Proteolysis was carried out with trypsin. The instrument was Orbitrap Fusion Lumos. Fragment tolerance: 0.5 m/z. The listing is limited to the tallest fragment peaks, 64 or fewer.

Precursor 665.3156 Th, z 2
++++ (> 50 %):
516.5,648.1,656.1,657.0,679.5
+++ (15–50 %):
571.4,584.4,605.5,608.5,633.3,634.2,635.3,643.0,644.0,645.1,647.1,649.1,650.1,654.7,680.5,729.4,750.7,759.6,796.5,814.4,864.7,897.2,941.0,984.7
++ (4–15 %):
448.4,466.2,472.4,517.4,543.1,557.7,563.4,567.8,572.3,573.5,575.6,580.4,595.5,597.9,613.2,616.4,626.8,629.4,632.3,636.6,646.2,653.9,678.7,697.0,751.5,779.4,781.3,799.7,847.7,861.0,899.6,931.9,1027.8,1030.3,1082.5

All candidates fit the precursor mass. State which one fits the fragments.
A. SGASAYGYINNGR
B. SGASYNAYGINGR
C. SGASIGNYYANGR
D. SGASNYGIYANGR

Candidate B. Matched ions (b and y): 4 for A, 10 for B, 5 for C and 5 for D.

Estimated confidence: almost certain, 99%
Ion assignments: 516.5 y5, 679.5 y6, 750.7 y7, 864.7 y8, 1027.8 y9, 466.2 b5, 580.4 b6, 814.4 b8, 984.7 b10, 448.4 b5-H2O, 563.4 b6-NH3, 796.5 b8-H2O, 656.1 precursor-H2O++, 517.4 y5 13C, 680.5 y6 13C, 751.5 y7 13C